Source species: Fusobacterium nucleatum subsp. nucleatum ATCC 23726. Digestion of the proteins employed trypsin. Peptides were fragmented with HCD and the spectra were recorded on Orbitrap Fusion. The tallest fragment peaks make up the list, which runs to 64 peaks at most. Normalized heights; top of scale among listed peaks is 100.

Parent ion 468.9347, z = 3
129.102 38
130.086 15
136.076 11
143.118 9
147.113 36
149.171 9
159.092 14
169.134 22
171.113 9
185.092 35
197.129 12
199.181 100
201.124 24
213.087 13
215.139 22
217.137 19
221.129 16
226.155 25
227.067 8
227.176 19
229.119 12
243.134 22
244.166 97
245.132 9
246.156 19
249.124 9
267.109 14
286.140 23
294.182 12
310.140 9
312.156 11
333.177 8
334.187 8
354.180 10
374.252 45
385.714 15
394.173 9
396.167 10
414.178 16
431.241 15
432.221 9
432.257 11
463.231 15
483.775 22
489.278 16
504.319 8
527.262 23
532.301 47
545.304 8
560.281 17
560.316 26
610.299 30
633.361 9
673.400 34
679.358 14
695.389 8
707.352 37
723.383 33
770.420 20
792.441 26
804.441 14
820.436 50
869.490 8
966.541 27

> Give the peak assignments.
129.102 y1-H2O+ | 130.086 y1-NH3+ | 147.113 y1+ | 199.181 a2+ | 226.155 y2-H2O+ | 227.176 b2+ | 244.166 y2+ | 294.182 internal PPV | 310.140 internal DPP | 334.187 internal PVH | 385.714 y6++ | 396.167 internal HEF-H2O | 414.178 internal HEF | 431.241 y11+++ | 463.231 internal PVHE | 483.775 y8++ | 504.319 y4+ | 527.262 internal HEFL | 532.301 y9++ | 560.281 internal PPVHE | 610.299 internal PVHEF | 633.361 y5+ | 707.352 internal PPVHEF | 723.383 internal PVHEFL | 770.420 y6+ | 869.490 y7+ | 966.541 y8+

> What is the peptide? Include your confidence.
1) LLDPPVHEFLPK - very strong, 99%
Probable second peptide in the scan: EDIELMLADARK, charge 3, m/z 468.58; its peaks: 374.252 y3+ | 489.278 y4+ | 560.316 y5+ | 673.400 y6+ | 804.441 y7+